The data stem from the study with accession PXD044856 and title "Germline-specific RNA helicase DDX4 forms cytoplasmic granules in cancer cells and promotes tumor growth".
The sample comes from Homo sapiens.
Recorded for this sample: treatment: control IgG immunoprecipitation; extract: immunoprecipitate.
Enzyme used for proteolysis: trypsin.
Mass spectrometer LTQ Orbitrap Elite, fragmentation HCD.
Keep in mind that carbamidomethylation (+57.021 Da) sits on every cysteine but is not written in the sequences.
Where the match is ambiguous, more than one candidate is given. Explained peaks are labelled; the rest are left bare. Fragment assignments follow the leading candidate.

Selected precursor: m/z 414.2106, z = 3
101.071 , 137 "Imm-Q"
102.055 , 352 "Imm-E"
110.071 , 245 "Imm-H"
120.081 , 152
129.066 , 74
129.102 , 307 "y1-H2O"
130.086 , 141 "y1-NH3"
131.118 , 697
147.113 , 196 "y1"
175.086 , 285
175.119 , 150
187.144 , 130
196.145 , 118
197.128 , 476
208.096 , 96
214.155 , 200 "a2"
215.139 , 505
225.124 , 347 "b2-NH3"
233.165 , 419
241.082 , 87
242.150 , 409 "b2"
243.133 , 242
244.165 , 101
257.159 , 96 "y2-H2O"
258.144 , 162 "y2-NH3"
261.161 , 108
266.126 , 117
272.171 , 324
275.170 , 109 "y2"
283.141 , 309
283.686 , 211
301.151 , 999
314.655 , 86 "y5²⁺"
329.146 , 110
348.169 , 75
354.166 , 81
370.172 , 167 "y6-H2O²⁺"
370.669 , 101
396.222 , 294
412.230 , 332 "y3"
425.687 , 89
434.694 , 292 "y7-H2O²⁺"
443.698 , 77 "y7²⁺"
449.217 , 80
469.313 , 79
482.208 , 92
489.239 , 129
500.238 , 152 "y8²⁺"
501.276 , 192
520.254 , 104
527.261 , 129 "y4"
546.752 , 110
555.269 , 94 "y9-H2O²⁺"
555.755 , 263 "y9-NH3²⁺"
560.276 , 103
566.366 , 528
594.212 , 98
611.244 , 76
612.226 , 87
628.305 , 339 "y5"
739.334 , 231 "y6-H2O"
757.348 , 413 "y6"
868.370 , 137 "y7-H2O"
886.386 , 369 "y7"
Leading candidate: LQLEETDHQK 99%
Modified residues: none | Precursor mass error: +0.4 ppm | Intensity explained: 42% | Cleavages seen: 8 of 9 | Neutral mass: 1239.610 Da